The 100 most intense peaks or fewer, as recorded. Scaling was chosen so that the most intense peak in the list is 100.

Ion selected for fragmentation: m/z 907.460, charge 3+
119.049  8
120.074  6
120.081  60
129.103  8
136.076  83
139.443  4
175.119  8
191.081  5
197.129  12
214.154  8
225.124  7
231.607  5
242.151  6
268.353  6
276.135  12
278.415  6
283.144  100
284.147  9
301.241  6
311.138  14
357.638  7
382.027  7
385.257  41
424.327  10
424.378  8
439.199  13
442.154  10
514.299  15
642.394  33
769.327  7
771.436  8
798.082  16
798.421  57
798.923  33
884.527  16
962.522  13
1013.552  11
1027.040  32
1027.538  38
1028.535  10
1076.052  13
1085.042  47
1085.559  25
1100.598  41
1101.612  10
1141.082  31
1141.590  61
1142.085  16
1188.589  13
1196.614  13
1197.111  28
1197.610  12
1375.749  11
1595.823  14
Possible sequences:
  YFQLDENTIGYFKSELEKEPLR via the M+1 peak - 0.90
Mods: none
Elemental formula: C125H187N29O39
Monoisotopic mass: 2718.3541 Da
From protein: Pleckstrin homology domain-containing family A member 1 (PLEKHA1, Q9HB21)
Residues: 212-233
Organism: Homo sapiens
Measured neutral mass: 2719.358 Da (M+1 peak)
Order not shown by the fragments: Y1-F2, L4-D5, N7-I9, G10-Y11, F12-K13, P20-L21
Annotated peaks: 175.119 (y1), 385.257 (y3), 514.299 (y4), 642.394 (y5), 771.436 (y6), 884.527 (y7), 1013.552 (y8), 1100.598 (y9), 1375.749 (y11), 1595.823 (y13), 798.421 (y13(2+)), 962.522 (y16(2+)), 1027.040 (y17(2+)), 1141.082 (y19(2+)), 311.138 (b2), 439.199 (b3), 1076.052 (y18-NH3(2+)), 1196.614 (y20-NH3(2+)), 283.144 (a2), 214.154 (internal QL-CO), 242.151 (internal QL), 276.135 (internal FQ), 120.081 (immonium F), 136.076 (immonium Y), 284.147 (a2 isotope), 798.923 (y13(2+) isotope), 1027.538 (y17(2+) isotope), 1141.590 (y19(2+) isotope), 1142.085 (y19(2+) 2nd isotope), 1197.111 (y20-NH3(2+) isotope), 1197.610 (y20-NH3(2+) 2nd isotope)

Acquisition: The sample was obtained from Homo sapiens. Digestion was done with trypsin. The data were collected using HCD fragmentation.